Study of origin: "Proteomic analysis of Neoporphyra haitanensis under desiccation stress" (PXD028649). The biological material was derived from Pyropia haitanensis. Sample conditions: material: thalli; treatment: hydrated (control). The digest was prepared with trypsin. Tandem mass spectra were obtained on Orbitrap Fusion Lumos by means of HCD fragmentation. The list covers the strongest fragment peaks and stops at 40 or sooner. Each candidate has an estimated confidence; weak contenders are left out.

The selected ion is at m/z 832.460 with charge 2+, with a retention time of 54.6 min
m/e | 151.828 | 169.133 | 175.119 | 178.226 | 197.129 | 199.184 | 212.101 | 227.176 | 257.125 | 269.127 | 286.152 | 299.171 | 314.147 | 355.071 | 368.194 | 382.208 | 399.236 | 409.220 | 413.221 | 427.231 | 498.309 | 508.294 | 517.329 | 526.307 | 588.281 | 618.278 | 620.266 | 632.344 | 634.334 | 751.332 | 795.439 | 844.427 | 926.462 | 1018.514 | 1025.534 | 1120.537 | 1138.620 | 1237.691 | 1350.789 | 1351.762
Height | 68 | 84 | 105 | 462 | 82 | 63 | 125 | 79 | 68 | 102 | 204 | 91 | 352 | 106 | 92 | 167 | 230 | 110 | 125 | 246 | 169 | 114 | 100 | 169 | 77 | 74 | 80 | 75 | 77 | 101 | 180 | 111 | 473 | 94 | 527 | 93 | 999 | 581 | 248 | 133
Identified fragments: 517.329 [y4], 795.439 [y6 +YD], 926.462 [y7 +M], 1025.534 [y8 +V], 1138.620 [y9 +L], 1237.691 [y10 +V], 1350.789 [y11 +L], 314.147 [b5], 427.231 [b6 +L], 526.307 [b7 +V], 409.220 [b6-H2O], 508.294 [b7-H2O], 286.152 [a5], 399.236 [a6], 257.125 [int AGGA], 299.171 [int GGAL]
Top candidate: GAGGALVLVMYDELKK [90%]
Mods: none | Chemical formula: C75H126N18O22S | Monoisotopic mass: 1662.9015 Da | Bonds covered: 7 of 15 | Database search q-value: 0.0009 | Observed mass: 1662.905 Da | Order not shown by the fragments: G1-A5, Y11-D12, E13-K16